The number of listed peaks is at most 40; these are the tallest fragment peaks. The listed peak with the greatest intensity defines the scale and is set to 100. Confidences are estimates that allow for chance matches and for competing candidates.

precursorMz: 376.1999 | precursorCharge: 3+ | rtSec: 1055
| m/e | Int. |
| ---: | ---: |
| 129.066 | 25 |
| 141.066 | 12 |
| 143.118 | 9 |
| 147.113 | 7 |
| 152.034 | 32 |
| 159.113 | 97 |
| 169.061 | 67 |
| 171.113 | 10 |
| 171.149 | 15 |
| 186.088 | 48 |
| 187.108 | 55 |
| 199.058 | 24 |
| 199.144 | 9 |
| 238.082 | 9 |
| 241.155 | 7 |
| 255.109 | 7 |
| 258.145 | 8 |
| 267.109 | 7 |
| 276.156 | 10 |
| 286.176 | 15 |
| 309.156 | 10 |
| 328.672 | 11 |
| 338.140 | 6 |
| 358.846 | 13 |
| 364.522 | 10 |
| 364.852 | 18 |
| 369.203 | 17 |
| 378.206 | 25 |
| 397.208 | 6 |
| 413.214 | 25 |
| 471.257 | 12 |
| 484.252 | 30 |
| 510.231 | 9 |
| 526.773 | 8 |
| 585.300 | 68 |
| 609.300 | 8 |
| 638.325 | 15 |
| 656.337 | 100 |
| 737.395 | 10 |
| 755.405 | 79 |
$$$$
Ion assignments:
147.113  y1 +K
276.156  y2 +E
413.214  y3 +H
484.252  y4 +A
585.300  y5 +T
656.337  y6 +A
328.672  y6++
755.405  y7 +V
378.206  y7++
186.088  b2 +GQ
471.257  b5 +SVV
258.145  y2-H2O
638.325  y6-H2O
737.395  y7-H2O
369.203  y7-H2O++
526.773  y10-NH3++
169.061  b2-NH3
255.109  b3-H2O
143.118  internal VA-CO
159.113  internal SV-CO
171.113  internal VA
171.149  internal VV-CO
187.108  internal SV
199.144  internal VV
267.109  internal HE
286.176  internal SVV
Possible peptides:
  GQSVVATAHEK - very high
Mods: none
Elemental formula: C47H79N15O17
Explained intensity: 80%
Bond coverage: 8 of 10
Protein: Amyloid-beta A4 precursor protein-binding family A member 2 (APBA2, Q99767)
Position in protein: 705-715
Neutral mass: 1125.578 Da

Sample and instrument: The sample analysed here came from Homo sapiens. The spectra were recorded with HCD fragmentation.